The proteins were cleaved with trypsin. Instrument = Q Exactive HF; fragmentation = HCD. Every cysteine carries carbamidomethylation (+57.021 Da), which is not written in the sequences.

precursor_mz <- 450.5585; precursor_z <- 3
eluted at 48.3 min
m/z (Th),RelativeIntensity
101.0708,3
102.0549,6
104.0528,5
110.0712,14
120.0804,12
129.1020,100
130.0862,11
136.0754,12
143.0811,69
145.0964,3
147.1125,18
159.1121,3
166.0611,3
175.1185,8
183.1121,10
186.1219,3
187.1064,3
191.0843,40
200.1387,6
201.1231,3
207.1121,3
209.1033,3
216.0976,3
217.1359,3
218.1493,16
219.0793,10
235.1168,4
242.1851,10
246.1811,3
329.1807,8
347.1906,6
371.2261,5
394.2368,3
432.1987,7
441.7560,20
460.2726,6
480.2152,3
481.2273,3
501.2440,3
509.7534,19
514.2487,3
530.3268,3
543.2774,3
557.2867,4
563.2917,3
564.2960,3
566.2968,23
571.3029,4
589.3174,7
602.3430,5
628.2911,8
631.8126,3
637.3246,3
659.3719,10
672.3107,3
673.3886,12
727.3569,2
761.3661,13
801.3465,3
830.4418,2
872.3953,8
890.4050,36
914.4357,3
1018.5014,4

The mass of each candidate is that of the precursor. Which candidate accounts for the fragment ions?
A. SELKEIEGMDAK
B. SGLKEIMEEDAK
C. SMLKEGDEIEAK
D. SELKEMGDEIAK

The answer is C. Count the b and y ions that match: 3 for A, 3 for B, 11 for C and 5 for D.

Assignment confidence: almost certain, 99%
Ion assignments: y1-H2O+ at 129.1020, a2+ at 191.0843, y10++ at 566.2968, y9++ at 509.7534, y1+ at 147.1125, y2+ at 218.1493, y7+ at 761.3661, y1-NH3+ at 130.0862, b2+ at 219.0793, y3-H2O+ at 329.1807, y5+ at 589.3174, y2-H2O+ at 200.1387, y4+ at 460.2726, E immonium at 102.0549, y3+ at 347.1906, M immonium at 104.0528, internal LKE at 371.2261, y5-H2O+ at 571.3029, y10-H2O++ at 557.2867, y9+ at 1018.5014, y11++ at 631.8126, y2-NH3+ at 201.1231, y9-NH3++ at 501.2440